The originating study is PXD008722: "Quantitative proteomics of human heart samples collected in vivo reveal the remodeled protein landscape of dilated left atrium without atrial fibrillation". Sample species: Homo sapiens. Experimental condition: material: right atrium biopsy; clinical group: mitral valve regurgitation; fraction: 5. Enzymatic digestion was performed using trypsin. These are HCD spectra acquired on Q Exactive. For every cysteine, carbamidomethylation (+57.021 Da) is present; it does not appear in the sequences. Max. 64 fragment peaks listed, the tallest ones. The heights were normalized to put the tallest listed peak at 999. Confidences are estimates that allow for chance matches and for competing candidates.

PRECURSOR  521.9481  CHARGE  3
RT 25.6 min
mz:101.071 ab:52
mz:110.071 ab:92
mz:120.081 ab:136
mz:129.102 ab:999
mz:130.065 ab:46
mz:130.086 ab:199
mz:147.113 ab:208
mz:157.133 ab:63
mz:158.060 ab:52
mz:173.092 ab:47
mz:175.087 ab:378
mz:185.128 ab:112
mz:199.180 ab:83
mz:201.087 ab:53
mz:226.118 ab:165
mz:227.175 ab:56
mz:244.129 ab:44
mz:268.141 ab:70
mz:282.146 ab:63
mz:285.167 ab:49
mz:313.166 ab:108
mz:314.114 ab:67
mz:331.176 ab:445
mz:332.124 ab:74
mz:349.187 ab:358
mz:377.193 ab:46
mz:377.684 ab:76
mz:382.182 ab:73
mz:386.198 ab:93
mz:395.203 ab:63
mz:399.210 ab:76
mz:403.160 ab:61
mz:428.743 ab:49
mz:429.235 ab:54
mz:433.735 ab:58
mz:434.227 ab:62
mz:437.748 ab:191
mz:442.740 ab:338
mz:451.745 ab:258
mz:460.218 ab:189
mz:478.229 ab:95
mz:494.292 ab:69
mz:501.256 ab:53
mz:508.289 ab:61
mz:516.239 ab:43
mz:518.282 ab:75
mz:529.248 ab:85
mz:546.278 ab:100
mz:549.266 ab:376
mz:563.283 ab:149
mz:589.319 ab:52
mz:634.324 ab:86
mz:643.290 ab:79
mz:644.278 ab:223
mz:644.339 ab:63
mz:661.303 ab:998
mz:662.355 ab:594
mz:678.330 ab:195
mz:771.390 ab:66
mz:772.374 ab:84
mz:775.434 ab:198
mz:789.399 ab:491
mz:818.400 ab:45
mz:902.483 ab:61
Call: QRNFDKILAEW(ox)K (confidence 0.90)
Modified residues: oxidation on W11
Chemical formula: C71H110N20O20
Precursor mass error: +1.2 ppm
Share of listed intensity explained: 79%
Bonds covered: 10 of 11
Neutral mass: 1562.822 Da
Matched peaks: 147.113 -> y1, 349.187 -> y2, 478.229 -> y3, 549.266 -> y4, 662.355 -> y5, 775.434 -> y6, 285.167 -> b2, 399.210 -> b3, 546.278 -> b4, 661.303 -> b5, 789.399 -> b6, 395.203 -> b6 2+, 902.483 -> b7, 451.745 -> b7 2+, 508.289 -> b8 2+, 129.102 -> y1-H2O, 130.086 -> y1-NH3, 331.176 -> y2-H2O, 460.218 -> y3-H2O, 644.339 -> y5-H2O, 268.141 -> b2-NH3, 382.182 -> b3-NH3, 529.248 -> b4-NH3, 643.290 -> b5-H2O, 644.278 -> b5-NH3, 771.390 -> b6-H2O, 772.374 -> b6-NH3, 386.198 -> b6-H2O 2+, 442.740 -> b7-H2O 2+, 101.071 -> a1, 518.282 -> a4, 157.133 -> int(LA-CO), 173.092 -> int(AE-CO), 185.128 -> int(LA), 199.180 -> int(IL-CO), 201.087 -> int(AE), 227.175 -> int(IL), 244.129 -> int(DK), 314.114 -> int(EW(ox)-H2O), 332.124 -> int(EW(ox)), 403.160 -> int(AEW(ox)), 120.081 -> imm F